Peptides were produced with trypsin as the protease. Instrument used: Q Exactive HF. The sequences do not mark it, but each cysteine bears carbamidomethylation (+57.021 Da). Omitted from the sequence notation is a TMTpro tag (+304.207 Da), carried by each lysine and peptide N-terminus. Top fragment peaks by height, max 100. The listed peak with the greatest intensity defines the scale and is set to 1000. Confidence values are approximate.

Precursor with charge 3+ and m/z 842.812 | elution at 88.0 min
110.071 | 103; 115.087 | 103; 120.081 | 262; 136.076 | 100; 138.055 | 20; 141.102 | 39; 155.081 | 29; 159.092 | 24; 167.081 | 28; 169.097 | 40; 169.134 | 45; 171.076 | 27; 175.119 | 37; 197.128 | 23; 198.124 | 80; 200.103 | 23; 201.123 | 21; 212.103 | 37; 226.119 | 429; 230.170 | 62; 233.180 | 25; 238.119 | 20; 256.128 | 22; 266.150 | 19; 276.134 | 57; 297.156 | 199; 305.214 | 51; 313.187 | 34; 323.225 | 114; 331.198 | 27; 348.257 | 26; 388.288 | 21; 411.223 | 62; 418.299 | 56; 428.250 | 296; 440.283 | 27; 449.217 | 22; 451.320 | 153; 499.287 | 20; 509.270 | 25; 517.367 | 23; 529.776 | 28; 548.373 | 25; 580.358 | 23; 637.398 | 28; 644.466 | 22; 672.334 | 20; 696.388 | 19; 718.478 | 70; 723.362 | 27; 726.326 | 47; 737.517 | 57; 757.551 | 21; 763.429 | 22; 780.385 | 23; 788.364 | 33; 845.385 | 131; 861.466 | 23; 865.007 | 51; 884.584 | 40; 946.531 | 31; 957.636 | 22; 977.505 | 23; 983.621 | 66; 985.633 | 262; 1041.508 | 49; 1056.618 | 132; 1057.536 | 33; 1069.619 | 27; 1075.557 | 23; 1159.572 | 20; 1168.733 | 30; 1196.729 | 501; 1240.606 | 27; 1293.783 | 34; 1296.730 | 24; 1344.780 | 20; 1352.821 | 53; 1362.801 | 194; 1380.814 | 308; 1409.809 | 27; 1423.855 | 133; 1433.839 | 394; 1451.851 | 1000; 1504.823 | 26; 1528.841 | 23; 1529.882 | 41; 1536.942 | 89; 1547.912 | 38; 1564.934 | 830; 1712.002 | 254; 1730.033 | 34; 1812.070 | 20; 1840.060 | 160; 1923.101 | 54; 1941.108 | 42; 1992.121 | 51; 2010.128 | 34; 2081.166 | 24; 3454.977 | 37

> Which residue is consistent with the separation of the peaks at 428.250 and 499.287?
Gap of 71.037 observed, consistent with residue mass 71.037 for alanine (A).

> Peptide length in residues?
Length: 18 residues.

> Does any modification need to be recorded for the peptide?
No, there is none to report.

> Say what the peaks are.
331.198 is y3, 428.250 is y4, 499.287 is y5, 737.517 is b1, 884.584 is b2, 985.633 is b3, 1196.729 is b5, 1293.783 is b6, 1380.814 is b7, 1451.851 is b8, 1564.934 is b9, 1712.002 is b10, 1840.060 is b11, 1941.108 is b12, 313.187 is y3-18, 411.223 is y4-17, 1362.801 is b7-18, 1433.839 is b8-18, 1547.912 is b9-17, 1923.101 is b12-18, 2010.128 is b13-18, 2081.166 is b14-18, 957.636 is a3, 1168.733 is a5, 1352.821 is a7, 1423.855 is a8, 1536.942 is a9, 1812.070 is a11, 141.102 is int AP-28, 169.097 is int AP, 198.124 is int PQ-28, 200.103 is int QA, 212.103 is int PN, 226.119 is int PQ, 238.119 is int PSA-18, 256.128 is int PSA, 276.134 is int FQ, 297.156 is int APQ, 120.081 is imm F, 305.214 is tag ion

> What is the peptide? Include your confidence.
KFTPNPSAIFQTSAPQAL, probability 99%

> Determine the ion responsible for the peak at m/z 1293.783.
The peak at m/z 1293.783 is b6: the first 6 residues (KFTPNP), charge 1+.

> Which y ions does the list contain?
y3, y4 and y5.

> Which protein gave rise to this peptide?
MAP6 domain containing 1 (Map6d1, A0ABK0L8G5), residues 172 to 189.